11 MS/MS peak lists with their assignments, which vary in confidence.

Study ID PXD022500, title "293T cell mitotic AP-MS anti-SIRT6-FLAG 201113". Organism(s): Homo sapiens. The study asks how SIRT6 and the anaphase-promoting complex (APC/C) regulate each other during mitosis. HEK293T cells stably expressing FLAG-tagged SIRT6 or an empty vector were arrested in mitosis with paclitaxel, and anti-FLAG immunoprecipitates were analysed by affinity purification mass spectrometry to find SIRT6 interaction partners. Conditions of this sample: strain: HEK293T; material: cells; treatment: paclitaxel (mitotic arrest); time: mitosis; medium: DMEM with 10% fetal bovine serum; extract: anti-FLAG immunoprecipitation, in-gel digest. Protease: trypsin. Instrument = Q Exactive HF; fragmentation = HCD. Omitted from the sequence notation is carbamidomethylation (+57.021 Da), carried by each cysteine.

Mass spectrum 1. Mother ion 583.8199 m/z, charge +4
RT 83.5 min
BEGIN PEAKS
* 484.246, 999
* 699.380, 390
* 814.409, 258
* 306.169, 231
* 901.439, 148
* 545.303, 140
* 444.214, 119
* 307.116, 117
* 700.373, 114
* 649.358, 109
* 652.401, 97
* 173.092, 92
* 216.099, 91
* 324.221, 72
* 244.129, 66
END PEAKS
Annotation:
mz,ion
545.303,y5
699.380,y7
814.409,y8
901.439,y9
173.092,b2
244.129,b3
652.401,internal-PILSQI
Putative IDs: {"TAAFLLPILSQIYSDGPGEALR": "90%"}
Modified residues: none
Chemical formula: C107H170N26O32
Precursor mass error: +1.3 ppm
Share of listed intensity explained: 39%
Bond coverage: 6 of 21
From protein: ATP-dependent RNA helicase DDX3X (DDX3X, O00571)
Observed mass: 2331.250 Da
Stretches of unproven order: T1-A2, F4-Y13, G16-P17, G18-R22

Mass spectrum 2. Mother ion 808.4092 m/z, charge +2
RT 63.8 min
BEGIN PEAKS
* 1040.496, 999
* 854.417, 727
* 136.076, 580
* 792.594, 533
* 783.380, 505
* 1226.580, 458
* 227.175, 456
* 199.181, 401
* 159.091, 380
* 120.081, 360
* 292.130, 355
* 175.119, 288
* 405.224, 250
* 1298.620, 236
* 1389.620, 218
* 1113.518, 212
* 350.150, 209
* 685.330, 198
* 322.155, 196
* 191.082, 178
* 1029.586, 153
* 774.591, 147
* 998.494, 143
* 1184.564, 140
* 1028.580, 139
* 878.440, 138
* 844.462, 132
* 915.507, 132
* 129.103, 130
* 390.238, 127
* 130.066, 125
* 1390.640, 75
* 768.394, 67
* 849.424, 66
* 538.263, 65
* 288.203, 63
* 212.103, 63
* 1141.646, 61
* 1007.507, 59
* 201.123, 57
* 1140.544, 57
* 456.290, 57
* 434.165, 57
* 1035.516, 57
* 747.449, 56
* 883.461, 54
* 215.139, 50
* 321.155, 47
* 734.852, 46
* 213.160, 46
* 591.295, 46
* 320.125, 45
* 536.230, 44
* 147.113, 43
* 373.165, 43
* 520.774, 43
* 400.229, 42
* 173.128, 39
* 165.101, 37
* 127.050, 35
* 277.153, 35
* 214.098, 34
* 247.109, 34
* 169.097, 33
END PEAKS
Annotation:
mz,ion
175.119,y1
783.380,y6
854.417,y7
1040.496,y8
1226.580,y9
227.175,b2
390.238,b3
321.155,y2-NH3
199.181,a2
277.153,internal-LY
322.155,internal-YW-CO
350.150,internal-YW
373.165,internal-WW
536.230,internal-YWW
136.076,imm Y
159.091,imm W
Putative IDs: {"LLYWWAGTTWYR": "99%"}
Modified residues: none
Chemical formula: C82H106N18O17
Precursor mass error: +3.4 ppm
Share of listed intensity explained: 50%
Bond coverage: 6 of 11
From protein: SUN domain-containing protein 2 (SUN2, Q9UH99)
Observed mass: 1614.804 Da
Stretches of unproven order: G7-Y11

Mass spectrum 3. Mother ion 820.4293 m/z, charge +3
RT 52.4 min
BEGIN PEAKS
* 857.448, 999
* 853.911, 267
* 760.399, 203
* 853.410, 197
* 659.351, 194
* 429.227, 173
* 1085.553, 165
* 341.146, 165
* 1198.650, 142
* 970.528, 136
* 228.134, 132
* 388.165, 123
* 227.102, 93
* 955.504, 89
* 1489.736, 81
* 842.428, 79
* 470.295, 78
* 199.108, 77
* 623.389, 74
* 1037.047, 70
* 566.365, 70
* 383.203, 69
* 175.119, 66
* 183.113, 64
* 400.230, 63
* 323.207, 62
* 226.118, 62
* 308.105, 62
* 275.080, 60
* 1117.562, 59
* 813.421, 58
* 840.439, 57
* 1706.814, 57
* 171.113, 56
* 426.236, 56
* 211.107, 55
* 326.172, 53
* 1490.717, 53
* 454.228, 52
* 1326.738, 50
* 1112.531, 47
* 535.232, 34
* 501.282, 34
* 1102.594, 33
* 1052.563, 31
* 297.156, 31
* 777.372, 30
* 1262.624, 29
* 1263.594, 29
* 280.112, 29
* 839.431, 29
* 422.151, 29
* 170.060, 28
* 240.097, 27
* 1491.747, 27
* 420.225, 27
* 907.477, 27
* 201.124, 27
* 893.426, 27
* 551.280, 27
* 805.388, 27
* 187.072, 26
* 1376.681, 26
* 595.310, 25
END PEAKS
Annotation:
mz,ion
175.119,y1
400.230,y3
501.282,y4
659.351,y6
760.399,y7
857.448,y8
429.227,y8²⁺
970.528,y9
1085.553,y10
1198.650,y11
1326.738,y12
228.134,b2
388.165,b3
535.232,b4
777.372,b6
1489.736,b12
383.203,y3-NH3
839.431,y8-H2O
420.225,y8-H2O²⁺
211.107,b2-NH3
171.113,internal-PT-CO
199.108,internal-PT
226.118,internal-PQ
275.080,internal-NC
280.112,internal-CF-CO
308.105,internal-CF
326.172,internal-DIP
422.151,internal-NCF
470.295,internal-DLKL
Putative IDs: {"LNCFLEQDLKLDIPTGTTPQR": "99%"}
Modified residues: only the fixed ones
Chemical formula: C107H175N29O35S
Precursor mass error: +5.5 ppm
Share of listed intensity explained: 61%
Bond coverage: 14 of 20
From protein: Kinesin-like protein KIF11 (KIF11, P52732)
Observed mass: 2458.266 Da
Stretches of unproven order: L1-N2, L5-E6, Q7-L9, G16-T17, P19-Q20

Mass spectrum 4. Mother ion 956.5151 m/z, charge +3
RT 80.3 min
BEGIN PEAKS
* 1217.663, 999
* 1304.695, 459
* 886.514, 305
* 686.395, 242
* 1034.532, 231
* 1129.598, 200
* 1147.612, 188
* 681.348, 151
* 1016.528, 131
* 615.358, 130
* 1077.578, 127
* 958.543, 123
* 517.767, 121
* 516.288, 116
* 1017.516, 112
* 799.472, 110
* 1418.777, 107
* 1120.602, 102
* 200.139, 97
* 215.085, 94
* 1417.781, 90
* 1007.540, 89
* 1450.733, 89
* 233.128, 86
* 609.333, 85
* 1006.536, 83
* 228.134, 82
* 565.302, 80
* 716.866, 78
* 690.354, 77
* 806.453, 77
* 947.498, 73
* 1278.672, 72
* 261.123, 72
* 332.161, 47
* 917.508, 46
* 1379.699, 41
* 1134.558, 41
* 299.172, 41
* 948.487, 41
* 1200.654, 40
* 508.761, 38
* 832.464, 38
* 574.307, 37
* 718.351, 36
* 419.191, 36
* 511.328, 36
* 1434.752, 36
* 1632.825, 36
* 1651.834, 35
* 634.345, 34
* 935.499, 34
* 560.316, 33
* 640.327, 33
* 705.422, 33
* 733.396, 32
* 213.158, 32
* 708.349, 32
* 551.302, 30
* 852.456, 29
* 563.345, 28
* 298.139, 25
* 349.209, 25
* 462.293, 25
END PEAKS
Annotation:
mz,ion
516.288,y4
615.358,y5
686.395,y6
799.472,y7
886.514,y8
1120.602,y10
1217.663,y11
609.333,y11²⁺
1304.695,y12
1417.781,y13
917.508,y17²⁺
228.134,b2
299.172,b3
733.396,b7
832.464,b8
947.498,b9
1034.532,b10
517.767,b10²⁺
1147.612,b11
574.307,b11²⁺
1379.699,b13
690.354,b13²⁺
1450.733,b14
1016.528,b10-H2O
508.761,b10-H2O²⁺
1129.598,b11-H2O
565.302,b11-H2O²⁺
681.348,b13-H2O²⁺
716.866,b14-H2O²⁺
1632.825,b16-H2O
200.139,a2
1006.536,a10
233.128,internal-PY-CO
261.123,internal-PY
332.161,internal-SIM
419.191,internal-SPYA
1007.540,a10 13C
1418.777,y13 13C
Putative IDs: {"NIAPHTVVDSIMTALSPYASLAVNNIR": "90%"}
Modified residues: none
Chemical formula: C126H207N35O39S
Precursor mass error: +7.8 ppm
Share of listed intensity explained: 80%
Bond coverage: 17 of 26
From protein: RNA-binding protein 5 (RBM5, P52756)
Observed mass: 2866.523 Da
Stretches of unproven order: N1-I2, P4-V7, M12-T13, Y18-A19, N24-R27

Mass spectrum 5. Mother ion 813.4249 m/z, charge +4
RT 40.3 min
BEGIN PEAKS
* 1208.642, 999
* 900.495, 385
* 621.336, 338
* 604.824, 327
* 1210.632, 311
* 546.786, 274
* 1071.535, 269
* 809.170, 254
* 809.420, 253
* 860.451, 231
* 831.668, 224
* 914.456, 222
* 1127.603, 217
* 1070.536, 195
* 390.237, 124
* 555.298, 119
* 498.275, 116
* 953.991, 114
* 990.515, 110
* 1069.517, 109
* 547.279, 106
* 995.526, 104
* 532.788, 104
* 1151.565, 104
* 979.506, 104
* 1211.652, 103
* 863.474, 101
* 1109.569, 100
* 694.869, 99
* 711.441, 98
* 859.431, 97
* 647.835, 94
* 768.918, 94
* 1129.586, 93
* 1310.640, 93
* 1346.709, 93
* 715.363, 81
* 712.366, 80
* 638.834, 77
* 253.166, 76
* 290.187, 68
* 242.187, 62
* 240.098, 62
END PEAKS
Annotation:
mz,ion
621.336,y5
863.474,y7
1208.642,y10
604.824,y10²⁺
979.506,y16²⁺
390.237,b6²⁺
498.275,b8²⁺
555.298,b9²⁺
860.451,b15²⁺
1070.536,b18²⁺
914.456,y15-NH3²⁺
253.166,b2-NH3
546.786,b9-NH3²⁺
694.869,b12-H2O²⁺
809.170,prec-NH3⁴⁺
809.420,prec-NH3⁴⁺ 13C
Putative IDs: {"IRKPFHTDNPSIQGQWHPFTNKPTTFR": "90%"}
Modified residues: none
Chemical formula: C149H220N44O39
Precursor mass error: +3.7 ppm
Share of listed intensity explained: 53%
Bond coverage: 9 of 26
From protein: Large ribosomal subunit protein mL43 (MRPL43, Q8N983)
Observed mass: 3249.670 Da
Stretches of unproven order: I1-H6, T7-D8, P10-S11, I12-Q15, W16-H17, F19-T20, N21-K22, P23-R27

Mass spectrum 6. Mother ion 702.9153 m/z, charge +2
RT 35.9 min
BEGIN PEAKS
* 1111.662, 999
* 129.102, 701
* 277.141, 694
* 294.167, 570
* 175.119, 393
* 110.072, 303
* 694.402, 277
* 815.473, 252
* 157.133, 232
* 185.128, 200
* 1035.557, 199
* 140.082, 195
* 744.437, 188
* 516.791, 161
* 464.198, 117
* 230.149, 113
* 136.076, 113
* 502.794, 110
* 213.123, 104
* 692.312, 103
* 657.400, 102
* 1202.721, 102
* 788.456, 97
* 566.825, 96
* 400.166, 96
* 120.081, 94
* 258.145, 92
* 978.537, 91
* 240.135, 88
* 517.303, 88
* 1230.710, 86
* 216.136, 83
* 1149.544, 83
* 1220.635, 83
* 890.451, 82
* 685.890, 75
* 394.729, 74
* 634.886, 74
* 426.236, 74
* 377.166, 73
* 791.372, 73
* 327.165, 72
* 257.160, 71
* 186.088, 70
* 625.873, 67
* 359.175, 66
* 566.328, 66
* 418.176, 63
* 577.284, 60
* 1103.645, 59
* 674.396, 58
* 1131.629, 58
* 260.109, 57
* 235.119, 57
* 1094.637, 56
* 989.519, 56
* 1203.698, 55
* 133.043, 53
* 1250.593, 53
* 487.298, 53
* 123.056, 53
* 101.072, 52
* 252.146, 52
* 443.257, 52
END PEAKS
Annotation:
mz,ion
175.119,y1
674.396,y6
1111.662,y10
294.167,b2
788.456,b7
394.729,b7²⁺
443.257,b8²⁺
516.791,b9²⁺
566.328,b10²⁺
1230.710,b11
257.160,y2-NH3
1094.637,y10-NH3
625.873,y11-NH3²⁺
277.141,b2-NH3
1202.721,a11
694.402,prec-NH3²⁺
110.072,imm H
120.081,imm F
Putative IDs: {"HRPLNLGPFVVR": "99%"}
Modified residues: none
Chemical formula: C65H105N21O14
Precursor mass error: +0.8 ppm
Share of listed intensity explained: 46%
Bond coverage: 7 of 11
From protein: Large ribosomal subunit protein uL1m (MRPL1, Q9BYD6)
Observed mass: 1403.816 Da
Stretches of unproven order: H1-R2, P3-L6

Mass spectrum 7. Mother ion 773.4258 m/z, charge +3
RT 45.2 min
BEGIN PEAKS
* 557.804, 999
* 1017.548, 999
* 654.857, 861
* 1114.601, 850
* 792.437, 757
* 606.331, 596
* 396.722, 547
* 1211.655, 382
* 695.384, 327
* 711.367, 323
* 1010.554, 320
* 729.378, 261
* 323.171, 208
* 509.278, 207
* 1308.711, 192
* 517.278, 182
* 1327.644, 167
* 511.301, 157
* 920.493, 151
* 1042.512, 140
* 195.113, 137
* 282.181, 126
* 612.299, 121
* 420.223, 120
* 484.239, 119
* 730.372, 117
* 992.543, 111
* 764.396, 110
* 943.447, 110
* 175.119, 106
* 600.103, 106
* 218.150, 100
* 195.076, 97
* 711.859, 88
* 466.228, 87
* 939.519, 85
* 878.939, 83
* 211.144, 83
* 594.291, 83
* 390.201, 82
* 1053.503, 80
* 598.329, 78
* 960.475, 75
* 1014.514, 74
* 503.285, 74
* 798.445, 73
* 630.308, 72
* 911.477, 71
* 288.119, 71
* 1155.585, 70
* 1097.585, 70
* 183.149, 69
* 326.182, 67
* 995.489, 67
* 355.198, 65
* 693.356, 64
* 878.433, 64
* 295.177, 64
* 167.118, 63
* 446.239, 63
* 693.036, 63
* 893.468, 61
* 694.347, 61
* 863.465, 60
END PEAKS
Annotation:
mz,ion
175.119,y1
511.301,y5
598.329,y6
695.384,y7
792.437,y8
396.722,y8²⁺
920.493,y10
1017.548,y11
509.278,y11²⁺
1114.601,y12
557.804,y12²⁺
1211.655,y13
606.331,y13²⁺
1308.711,y14
654.857,y14²⁺
288.119,b3
630.308,b6
729.378,b7
939.519,b9
1010.554,b10
326.182,y3-NH3
484.239,b5-H2O
612.299,b6-H2O
711.367,b7-H2O
992.543,b10-H2O
167.118,internal-PP-CO
183.149,internal-PL-CO
195.113,internal-PP
211.144,internal-PL
282.181,internal-PLA
323.171,internal-PPGA
420.223,internal-PPPGA
446.239,internal-PPPPG
517.278,internal-PPPPGA
Putative IDs: {"EGTLTQVPLAPPPPGAPPSPAPAR": "99%"}
Modified residues: none
Chemical formula: C105H168N28O31
Precursor mass error: +5.4 ppm
Share of listed intensity explained: 80%
Bond coverage: 14 of 23
From protein: Protein PRRC2A (PRRC2A, P48634)
Observed mass: 2317.256 Da
Stretches of unproven order: E1-T3, L4-Q6, P8-L9, G15-A16, P20-A23

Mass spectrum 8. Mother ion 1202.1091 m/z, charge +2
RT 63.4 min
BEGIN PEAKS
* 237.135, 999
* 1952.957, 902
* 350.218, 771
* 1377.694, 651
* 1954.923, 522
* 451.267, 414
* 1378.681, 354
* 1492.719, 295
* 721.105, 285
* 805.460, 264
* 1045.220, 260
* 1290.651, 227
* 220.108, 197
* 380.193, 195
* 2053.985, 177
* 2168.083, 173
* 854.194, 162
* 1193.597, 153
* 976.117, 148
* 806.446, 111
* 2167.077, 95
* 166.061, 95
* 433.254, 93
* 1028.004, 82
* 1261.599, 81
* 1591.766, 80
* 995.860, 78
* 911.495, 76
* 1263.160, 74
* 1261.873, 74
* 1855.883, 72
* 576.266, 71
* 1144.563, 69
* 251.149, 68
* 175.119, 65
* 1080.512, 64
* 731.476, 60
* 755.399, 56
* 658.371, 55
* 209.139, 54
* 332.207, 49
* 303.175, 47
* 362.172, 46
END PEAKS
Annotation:
mz,ion
175.119,y1
303.175,y2
805.460,y6
1080.512,y8
1193.597,y9
1290.651,y10
1377.694,y11
1492.719,y12
1591.766,y13
1855.883,y15
1952.957,y16
2053.985,y17
2167.077,y18
237.135,b2
350.218,b3
451.267,b4
911.495,b8
332.207,b3-H2O
433.254,b4-H2O
209.139,a2
251.149,internal-HL
362.172,internal-TPY
576.266,internal-PYTVD
2168.083,y18 13C
Putative IDs: {"VHLTPYTVDSPICDFLELQR": "99%"}
Modified residues: only the fixed ones
Chemical formula: C108H167N27O33S
Precursor mass error: +4.0 ppm
Share of listed intensity explained: 67%
Bond coverage: 13 of 19
From protein: Cell cycle and apoptosis regulator protein 2 (CCAR2, Q8N163)
Observed mass: 2402.204 Da
Stretches of unproven order: V1-H2, Y6-T7, C13-D14, F15-L18

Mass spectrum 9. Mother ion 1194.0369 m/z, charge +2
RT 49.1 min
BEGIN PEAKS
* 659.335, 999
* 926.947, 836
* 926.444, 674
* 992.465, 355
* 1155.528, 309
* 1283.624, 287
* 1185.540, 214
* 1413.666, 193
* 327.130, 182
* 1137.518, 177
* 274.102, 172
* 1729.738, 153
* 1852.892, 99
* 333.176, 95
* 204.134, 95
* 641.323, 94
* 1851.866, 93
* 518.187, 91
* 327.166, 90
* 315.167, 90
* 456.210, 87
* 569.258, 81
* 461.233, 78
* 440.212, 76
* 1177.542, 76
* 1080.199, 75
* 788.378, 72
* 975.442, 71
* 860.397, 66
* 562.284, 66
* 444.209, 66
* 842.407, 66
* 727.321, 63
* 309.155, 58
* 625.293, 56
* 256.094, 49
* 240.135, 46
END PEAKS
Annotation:
mz,ion
204.134,y2
333.176,y3
461.233,y4
562.284,y5
659.335,y6
788.378,y7
992.465,y9
1155.528,y10
1283.624,y11
1851.866,y16
926.444,y16²⁺
274.102,b3
315.167,y3-H2O
444.209,y4-NH3
641.323,y6-H2O
975.442,y9-NH3
1137.518,y10-H2O
569.258,y10-H2O²⁺
256.094,b3-H2O
518.187,b5-H2O
309.155,internal-PTQ-H2O
327.130,internal-PDN
327.166,internal-PTQ
440.212,internal-PDNL
456.210,internal-EPTQ
926.947,y16²⁺ 13C
Putative IDs: {"DGTFDPDNLEKYGFEPTQEGK": "99%"}
Modified residues: none
Chemical formula: C105H151N25O39
Precursor mass error: -0.4 ppm
Share of listed intensity explained: 83%
Bond coverage: 11 of 20
From protein: Large ribosomal subunit protein mL41 (MRPL41, Q8IXM3)
Observed mass: 2386.059 Da
Stretches of unproven order: D1-T3, F4-D5, P6-E10, G13-F14, G20-K21

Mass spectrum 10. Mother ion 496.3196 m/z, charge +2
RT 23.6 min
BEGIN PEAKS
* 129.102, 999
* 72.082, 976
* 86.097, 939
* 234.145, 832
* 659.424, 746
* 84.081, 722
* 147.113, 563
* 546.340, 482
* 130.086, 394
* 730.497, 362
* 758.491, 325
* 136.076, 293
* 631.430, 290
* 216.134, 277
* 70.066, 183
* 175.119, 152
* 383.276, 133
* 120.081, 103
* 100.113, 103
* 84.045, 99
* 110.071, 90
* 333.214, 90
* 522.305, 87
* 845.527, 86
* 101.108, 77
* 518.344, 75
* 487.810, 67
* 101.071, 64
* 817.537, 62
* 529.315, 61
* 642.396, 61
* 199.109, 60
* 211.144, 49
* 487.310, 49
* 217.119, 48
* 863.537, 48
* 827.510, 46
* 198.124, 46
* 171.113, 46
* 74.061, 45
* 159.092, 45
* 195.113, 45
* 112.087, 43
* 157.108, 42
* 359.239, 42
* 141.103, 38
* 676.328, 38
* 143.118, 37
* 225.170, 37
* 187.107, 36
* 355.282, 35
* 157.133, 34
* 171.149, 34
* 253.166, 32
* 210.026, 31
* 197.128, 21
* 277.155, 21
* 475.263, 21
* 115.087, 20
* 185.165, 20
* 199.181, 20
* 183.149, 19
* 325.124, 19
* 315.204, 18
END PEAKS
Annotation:
mz,ion
147.113,y1
234.145,y2
333.214,y3
383.276,b3
546.340,b4
659.424,b5
758.491,b6
845.527,b7
129.102,y1-H2O
130.086,y1-NH3
216.134,y2-H2O
217.119,y2-NH3
315.204,y3-H2O
529.315,b4-NH3
642.396,b5-NH3
827.510,b7-H2O
199.181,a2
355.282,a3
518.344,a4
631.430,a5
730.497,a6
487.310,prec-H2O²⁺
487.810,prec-NH3²⁺
187.107,internal-VS
277.155,internal-YL
72.082,imm V
84.081,imm K-NH3
86.097,imm L/I
101.108,imm K
112.087,imm R-NH3
136.076,imm Y
Putative IDs: {"LLRYLVSK": "75%"}
Observed mass: 990.625 Da

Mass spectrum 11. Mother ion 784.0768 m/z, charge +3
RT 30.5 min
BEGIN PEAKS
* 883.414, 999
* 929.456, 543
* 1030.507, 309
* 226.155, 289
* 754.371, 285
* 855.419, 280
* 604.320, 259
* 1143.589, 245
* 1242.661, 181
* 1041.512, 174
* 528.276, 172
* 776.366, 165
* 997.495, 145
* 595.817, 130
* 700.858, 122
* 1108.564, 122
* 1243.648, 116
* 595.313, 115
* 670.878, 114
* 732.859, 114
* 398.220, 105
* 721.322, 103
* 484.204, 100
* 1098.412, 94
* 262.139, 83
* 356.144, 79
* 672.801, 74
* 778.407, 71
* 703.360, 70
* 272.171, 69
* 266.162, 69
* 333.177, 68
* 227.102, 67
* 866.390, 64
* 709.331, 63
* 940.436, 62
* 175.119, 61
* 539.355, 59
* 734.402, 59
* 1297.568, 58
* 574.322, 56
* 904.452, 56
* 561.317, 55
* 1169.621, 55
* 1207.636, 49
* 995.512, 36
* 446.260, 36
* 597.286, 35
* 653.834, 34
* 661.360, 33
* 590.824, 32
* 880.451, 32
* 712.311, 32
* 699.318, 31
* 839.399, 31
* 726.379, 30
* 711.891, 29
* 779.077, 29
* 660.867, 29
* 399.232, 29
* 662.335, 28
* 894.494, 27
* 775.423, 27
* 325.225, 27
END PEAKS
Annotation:
mz,ion
262.139,y2
333.177,y3
446.260,y4
574.322,y5
703.360,y6
929.456,y8
1030.507,y9
1143.589,y10
1242.661,y11
734.402,y13²⁺
399.232,b3
528.276,b4
754.371,b6
883.414,b7
1108.564,b9
1207.636,b10
604.320,b10²⁺
660.867,b11²⁺
866.390,b7-NH3
595.313,b10-H2O²⁺
880.451,b15-NH3²⁺
726.379,a6
855.419,a7
778.407,prec-NH3³⁺
226.155,internal-PK
227.102,internal-EP
325.225,internal-PKV
356.144,internal-EEP
484.204,internal-PEEQ
539.355,internal-PKVLT
597.286,internal-PEEQL
595.817,b10-H2O²⁺ 13C
Putative IDs: {"RLEEPEEPKVLTPEEQLADK": "99%"}
Modified residues: none
Chemical formula: C102H168N26O37
Precursor mass error: +0.9 ppm
Share of listed intensity explained: 69%
Bond coverage: 13 of 19
From protein: Eukaryotic translation initiation factor 3 subunit J (EIF3J, O75822)
Observed mass: 2349.209 Da
Stretches of unproven order: R1-E3, P5-E6, P8-K9, P13-E14, D19-K20